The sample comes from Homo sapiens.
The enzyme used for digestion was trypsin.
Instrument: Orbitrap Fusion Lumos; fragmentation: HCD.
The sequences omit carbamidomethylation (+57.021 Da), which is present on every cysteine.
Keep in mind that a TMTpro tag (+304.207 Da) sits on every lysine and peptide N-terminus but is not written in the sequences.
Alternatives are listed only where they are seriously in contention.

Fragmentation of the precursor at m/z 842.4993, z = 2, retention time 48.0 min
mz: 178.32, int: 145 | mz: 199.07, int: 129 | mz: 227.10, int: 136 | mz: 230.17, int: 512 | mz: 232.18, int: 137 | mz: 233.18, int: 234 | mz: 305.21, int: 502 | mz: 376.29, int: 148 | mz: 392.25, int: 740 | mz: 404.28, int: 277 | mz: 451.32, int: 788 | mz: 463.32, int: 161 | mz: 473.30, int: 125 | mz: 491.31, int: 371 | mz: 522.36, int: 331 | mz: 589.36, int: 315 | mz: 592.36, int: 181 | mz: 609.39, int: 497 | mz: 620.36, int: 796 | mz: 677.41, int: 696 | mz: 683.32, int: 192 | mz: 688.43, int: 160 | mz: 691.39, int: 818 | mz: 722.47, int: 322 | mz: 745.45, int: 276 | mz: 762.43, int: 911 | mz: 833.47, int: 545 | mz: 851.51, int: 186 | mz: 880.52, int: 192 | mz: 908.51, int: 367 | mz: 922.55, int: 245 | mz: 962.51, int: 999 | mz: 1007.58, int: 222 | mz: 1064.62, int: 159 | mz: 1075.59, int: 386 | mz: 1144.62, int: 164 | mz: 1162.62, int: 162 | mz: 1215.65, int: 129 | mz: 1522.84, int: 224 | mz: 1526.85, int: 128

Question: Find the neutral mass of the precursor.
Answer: Neutral mass = 2 × (m/z − 1.00728) = 1682.984 Da.

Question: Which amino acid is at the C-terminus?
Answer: Lysine [K].

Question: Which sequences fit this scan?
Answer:
#1 VGQVGYVPEK (almost certain)

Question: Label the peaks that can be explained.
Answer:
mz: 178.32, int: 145 ? | mz: 199.07, int: 129 ? | mz: 227.10, int: 136 ? | mz: 230.17, int: 512 ? | mz: 232.18, int: 137 ? | mz: 233.18, int: 234 ? | mz: 305.21, int: 502 cleaved tag | mz: 376.29, int: 148 a1 | mz: 392.25, int: 740 ? | mz: 404.28, int: 277 b1 | mz: 451.32, int: 788 y1 | mz: 463.32, int: 161 ? | mz: 473.30, int: 125 ? | mz: 491.31, int: 371 ? | mz: 522.36, int: 331 ? | mz: 589.36, int: 315 b3 | mz: 592.36, int: 181 ? | mz: 609.39, int: 497 ? | mz: 620.36, int: 796 ? | mz: 677.41, int: 696 y3 | mz: 683.32, int: 192 ? | mz: 688.43, int: 160 b4 | mz: 691.39, int: 818 ? | mz: 722.47, int: 322 ? | mz: 745.45, int: 276 b5 | mz: 762.43, int: 911 ? | mz: 833.47, int: 545 ? | mz: 851.51, int: 186 ? | mz: 880.52, int: 192 a6 | mz: 908.51, int: 367 b6 | mz: 922.55, int: 245 ? | mz: 962.51, int: 999 ? | mz: 1007.58, int: 222 b7 | mz: 1064.62, int: 159 ? | mz: 1075.59, int: 386 ? | mz: 1144.62, int: 164 ? | mz: 1162.62, int: 162 ? | mz: 1215.65, int: 129 ? | mz: 1522.84, int: 224 ? | mz: 1526.85, int: 128 ?

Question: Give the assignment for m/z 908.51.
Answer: The peak at m/z 908.51 belongs to b6, i.e. the first 6 residues (VGQVGY), charge 1+.

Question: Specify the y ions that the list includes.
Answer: y1 and y3.

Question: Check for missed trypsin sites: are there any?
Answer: No.

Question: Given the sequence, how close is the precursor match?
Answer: The computed m/z is 842.4999; the error is therefore -0.7 ppm.